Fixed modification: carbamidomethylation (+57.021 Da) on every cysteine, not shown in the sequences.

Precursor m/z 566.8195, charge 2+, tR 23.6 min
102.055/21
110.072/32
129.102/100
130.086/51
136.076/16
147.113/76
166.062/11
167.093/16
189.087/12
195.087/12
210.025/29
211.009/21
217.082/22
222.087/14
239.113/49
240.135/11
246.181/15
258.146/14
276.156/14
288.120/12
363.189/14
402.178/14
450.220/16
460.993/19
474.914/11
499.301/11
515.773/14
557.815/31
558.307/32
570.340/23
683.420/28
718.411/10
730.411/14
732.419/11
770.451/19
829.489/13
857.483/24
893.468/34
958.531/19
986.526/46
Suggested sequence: RTLQALSSEK
Estimated probability: 99%
PTMs: none; Chemical formula: C47H85N15O17; Monoisotopic mass: 1131.6248 Da; Precursor mass error: -0.3 ppm; Matched intensity: 62%; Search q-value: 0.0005; From protein: Serine/threonine-protein kinase DCLK2 (DCLK2, Q8N568); Species: Homo sapiens; Measured neutral mass: 1131.624 Da; Specificity: one end was not made by the enzyme
Peak annotations:
102.055/21 = immonium E
110.072/32 = ?
129.102/100 = y1-H2O
130.086/51 = y1-NH3
136.076/16 = ?
147.113/76 = y1
166.062/11 = ?
167.093/16 = ?
189.087/12 = SE-CO internal
195.087/12 = ?
210.025/29 = ?
211.009/21 = ?
217.082/22 = SE internal
222.087/14 = ?
239.113/49 = ?
240.135/11 = ?
246.181/15 = ?
258.146/14 = y2-H2O
276.156/14 = y2
288.120/12 = ?
363.189/14 = y3
402.178/14 = ?
450.220/16 = y4
460.993/19 = ?
474.914/11 = ?
499.301/11 = b4
515.773/14 = ?
557.815/31 = precursor-H2O^2+
558.307/32 = precursor-NH3^2+
570.340/23 = b5
683.420/28 = b6
718.411/10 = ?
730.411/14 = ?
732.419/11 = ?
770.451/19 = b7
829.489/13 = a8
857.483/24 = b8
893.468/34 = ?
958.531/19 = a9
986.526/46 = b9

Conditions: Species: Homo sapiens. Recorded for this sample: material: brain; extract: sarkosyl-insoluble fraction; clinical group: Parkinson's disease; method: label-free LC-MS/MS, Q Exactive Plus. For digestion, trypsin was used. Fragment ions were generated by HCD.